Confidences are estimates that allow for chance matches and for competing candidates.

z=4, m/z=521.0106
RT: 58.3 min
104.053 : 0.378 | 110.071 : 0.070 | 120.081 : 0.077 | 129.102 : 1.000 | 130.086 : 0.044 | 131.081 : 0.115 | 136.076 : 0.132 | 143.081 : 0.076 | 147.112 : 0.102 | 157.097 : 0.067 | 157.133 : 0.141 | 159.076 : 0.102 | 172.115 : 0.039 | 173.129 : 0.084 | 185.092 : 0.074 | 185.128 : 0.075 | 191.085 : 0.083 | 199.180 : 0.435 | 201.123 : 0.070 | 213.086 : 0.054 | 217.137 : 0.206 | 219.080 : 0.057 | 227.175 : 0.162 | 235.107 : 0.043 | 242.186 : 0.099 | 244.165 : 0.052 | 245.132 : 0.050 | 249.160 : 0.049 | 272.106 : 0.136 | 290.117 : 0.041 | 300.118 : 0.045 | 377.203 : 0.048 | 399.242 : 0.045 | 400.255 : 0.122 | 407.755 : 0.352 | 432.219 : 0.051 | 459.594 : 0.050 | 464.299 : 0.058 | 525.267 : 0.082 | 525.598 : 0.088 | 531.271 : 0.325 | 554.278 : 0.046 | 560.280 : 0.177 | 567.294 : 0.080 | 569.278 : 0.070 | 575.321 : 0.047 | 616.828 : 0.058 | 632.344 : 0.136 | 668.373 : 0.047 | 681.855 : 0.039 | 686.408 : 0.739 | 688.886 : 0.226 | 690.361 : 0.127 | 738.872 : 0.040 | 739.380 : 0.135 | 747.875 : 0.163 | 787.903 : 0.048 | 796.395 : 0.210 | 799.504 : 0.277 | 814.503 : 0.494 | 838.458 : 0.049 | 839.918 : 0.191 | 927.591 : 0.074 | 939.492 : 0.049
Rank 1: ASMISPDFVGHTVAVHNGNK, high, 99%
Mods: none
Chemical formula: C90H141N27O28S
Theoretical neutral mass: 2080.0160 Da
Matched intensity: 43%
Bond coverage: 15 of 19
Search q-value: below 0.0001
Observed mass: 2080.013 Da
Peak annotations:
104.053 : 0.378 (imm. M) | 110.071 : 0.070 (imm. H) | 120.081 : 0.077 (imm. F) | 129.102 : 1.000 (y1-H2O) | 130.086 : 0.044 (y1-NH3) | 131.081 : 0.115 (y2 2+) | 136.076 : 0.132 (n/a) | 143.081 : 0.076 (n/a) | 147.112 : 0.102 (y1) | 157.097 : 0.067 (n/a) | 157.133 : 0.141 (n/a) | 159.076 : 0.102 (b2) | 172.115 : 0.039 (n/a) | 173.129 : 0.084 (n/a) | 185.092 : 0.074 (n/a) | 185.128 : 0.075 (n/a) | 191.085 : 0.083 (n/a) | 199.180 : 0.435 (n/a) | 201.123 : 0.070 (n/a) | 213.086 : 0.054 (n/a) | 217.137 : 0.206 (n/a) | 219.080 : 0.057 (n/a) | 227.175 : 0.162 (n/a) | 235.107 : 0.043 (n/a) | 242.186 : 0.099 (n/a) | 244.165 : 0.052 (n/a) | 245.132 : 0.050 (n/a) | 249.160 : 0.049 (n/a) | 272.106 : 0.136 (b3-H2O) | 290.117 : 0.041 (b3) | 300.118 : 0.045 (internal-SPD) | 377.203 : 0.048 (n/a) | 399.242 : 0.045 (n/a) | 400.255 : 0.122 (n/a) | 407.755 : 0.352 (n/a) | 432.219 : 0.051 (y4) | 459.594 : 0.050 (n/a) | 464.299 : 0.058 (n/a) | 525.267 : 0.082 (n/a) | 525.598 : 0.088 (n/a) | 531.271 : 0.325 (y15 3+) | 554.278 : 0.046 (n/a) | 560.280 : 0.177 (y16 3+) | 567.294 : 0.080 (y11 2+) | 569.278 : 0.070 (y5) | 575.321 : 0.047 (n/a) | 616.828 : 0.058 (y12 2+) | 632.344 : 0.136 (n/a) | 668.373 : 0.047 (n/a) | 681.855 : 0.039 (n/a) | 686.408 : 0.739 (n/a) | 688.886 : 0.226 (n/a) | 690.361 : 0.127 (y13 2+) | 738.872 : 0.040 (y14-H2O 2+) | 739.380 : 0.135 (y7) | 747.875 : 0.163 (y14 2+) | 787.903 : 0.048 (n/a) | 796.395 : 0.210 (y15 2+) | 799.504 : 0.277 (n/a) | 814.503 : 0.494 (n/a) | 838.458 : 0.049 (y8) | 839.918 : 0.191 (y16 2+) | 927.591 : 0.074 (n/a) | 939.492 : 0.049 (y9)

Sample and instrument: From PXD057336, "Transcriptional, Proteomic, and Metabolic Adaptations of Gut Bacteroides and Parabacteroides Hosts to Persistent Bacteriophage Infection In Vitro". The proteins underwent trypsin digestion. Data were collected with HCD fragmentation on Orbitrap Exploris 480.